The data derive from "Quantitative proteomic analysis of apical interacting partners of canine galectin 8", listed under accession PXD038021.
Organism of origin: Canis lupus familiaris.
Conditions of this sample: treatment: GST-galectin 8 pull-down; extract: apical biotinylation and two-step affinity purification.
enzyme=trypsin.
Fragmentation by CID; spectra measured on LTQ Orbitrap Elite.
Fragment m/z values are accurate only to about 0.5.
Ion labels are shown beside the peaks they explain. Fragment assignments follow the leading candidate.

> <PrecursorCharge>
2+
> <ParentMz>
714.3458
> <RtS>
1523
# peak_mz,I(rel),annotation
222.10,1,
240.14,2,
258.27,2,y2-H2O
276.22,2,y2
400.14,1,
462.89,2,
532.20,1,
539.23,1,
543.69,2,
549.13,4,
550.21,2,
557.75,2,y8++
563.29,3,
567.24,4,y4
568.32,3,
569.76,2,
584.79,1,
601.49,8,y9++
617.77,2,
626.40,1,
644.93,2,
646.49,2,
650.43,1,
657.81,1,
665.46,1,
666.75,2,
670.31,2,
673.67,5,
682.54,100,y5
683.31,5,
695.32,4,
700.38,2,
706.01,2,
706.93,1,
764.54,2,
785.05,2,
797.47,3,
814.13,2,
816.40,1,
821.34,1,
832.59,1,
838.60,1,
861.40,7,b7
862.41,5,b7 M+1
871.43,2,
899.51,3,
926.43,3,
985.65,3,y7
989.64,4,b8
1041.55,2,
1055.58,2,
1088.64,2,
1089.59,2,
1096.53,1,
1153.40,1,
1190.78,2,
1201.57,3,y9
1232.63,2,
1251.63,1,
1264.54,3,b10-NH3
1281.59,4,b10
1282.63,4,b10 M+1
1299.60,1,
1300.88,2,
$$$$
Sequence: ILSEM(ox)RDQYEK, 0.99
Modified residues: oxidation on M5
Chemical formula: C60H98N16O22S
Monoisotopic mass: 1426.6762 Da
Precursor mass error: +0.6 ppm
Intensity explained: 60%
Cleavages seen: 8 of 10
Precursor neutral mass: 1426.677 Da